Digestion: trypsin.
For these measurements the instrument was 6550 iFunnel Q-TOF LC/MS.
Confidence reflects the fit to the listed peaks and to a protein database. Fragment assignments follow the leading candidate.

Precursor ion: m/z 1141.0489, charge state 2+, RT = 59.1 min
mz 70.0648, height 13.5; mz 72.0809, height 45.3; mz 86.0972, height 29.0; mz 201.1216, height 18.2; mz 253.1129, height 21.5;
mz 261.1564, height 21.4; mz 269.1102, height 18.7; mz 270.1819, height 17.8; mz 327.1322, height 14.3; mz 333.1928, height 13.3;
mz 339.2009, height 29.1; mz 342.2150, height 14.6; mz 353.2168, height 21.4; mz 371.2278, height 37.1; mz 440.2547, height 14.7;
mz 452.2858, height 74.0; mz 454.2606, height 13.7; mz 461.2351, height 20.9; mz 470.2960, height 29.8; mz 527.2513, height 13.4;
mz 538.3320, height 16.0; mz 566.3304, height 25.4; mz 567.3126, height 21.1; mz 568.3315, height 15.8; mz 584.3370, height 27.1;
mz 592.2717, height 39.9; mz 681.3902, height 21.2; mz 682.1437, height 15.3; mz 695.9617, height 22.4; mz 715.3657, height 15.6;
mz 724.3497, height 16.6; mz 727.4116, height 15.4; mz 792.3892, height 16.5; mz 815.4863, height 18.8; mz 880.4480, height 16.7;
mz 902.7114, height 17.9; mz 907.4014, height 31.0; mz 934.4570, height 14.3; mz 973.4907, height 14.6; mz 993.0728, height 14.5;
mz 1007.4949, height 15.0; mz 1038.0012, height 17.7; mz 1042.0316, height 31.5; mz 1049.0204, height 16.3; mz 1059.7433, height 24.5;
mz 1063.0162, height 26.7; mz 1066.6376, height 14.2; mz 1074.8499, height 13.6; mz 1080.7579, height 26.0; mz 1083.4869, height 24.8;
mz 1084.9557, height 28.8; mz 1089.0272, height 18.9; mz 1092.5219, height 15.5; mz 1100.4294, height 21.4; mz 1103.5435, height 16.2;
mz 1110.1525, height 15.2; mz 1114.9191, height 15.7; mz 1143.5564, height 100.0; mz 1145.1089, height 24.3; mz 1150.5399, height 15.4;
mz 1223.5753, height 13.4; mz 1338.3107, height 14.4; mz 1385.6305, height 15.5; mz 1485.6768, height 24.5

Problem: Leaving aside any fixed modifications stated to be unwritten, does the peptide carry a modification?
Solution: No, nothing to report.

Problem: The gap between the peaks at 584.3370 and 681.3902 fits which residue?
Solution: Delta = 97.0532; match: proline (P) (residue mass 97.0528).

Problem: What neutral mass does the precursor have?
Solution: 2280.083 Da = 2 × (m/z − 1.00728).

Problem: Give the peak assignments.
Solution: immonium P at 70.0648; immonium V at 72.0809; immonium L/I at 86.0972; internal TV at 201.1216; y2+ at 261.1564; b3+ at 270.1819; b4-H2O+ at 353.2168; b4+ at 371.2278; b5-H2O+ at 452.2858; y4+ at 461.2351; b5+ at 470.2960; b6-H2O+ at 566.3304; b6-NH3+ at 567.3126; b6+ at 584.3370; y5+ at 592.2717; b7+ at 681.3902; y7+ at 792.3892; b9-NH3+ at 880.4480; y9+ at 934.4570; y20++ at 1063.0162; y21-H2O++ at 1103.5435; y11+ at 1150.5399; y14+ at 1485.6768

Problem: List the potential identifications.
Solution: GVLTVNPDTYASEAASIMAENK
How sure: 0.99

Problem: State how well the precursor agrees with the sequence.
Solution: Error -4.9 ppm vs. calculated m/z 1141.0545.

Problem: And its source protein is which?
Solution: CBS domain containing membrane protein (MEALZ_3531, G4SVV8), residues 88 to 109.

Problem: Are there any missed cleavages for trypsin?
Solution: No site was missed.

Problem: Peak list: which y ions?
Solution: y2, y4, y5, y7, y9, y11, y14 and y20.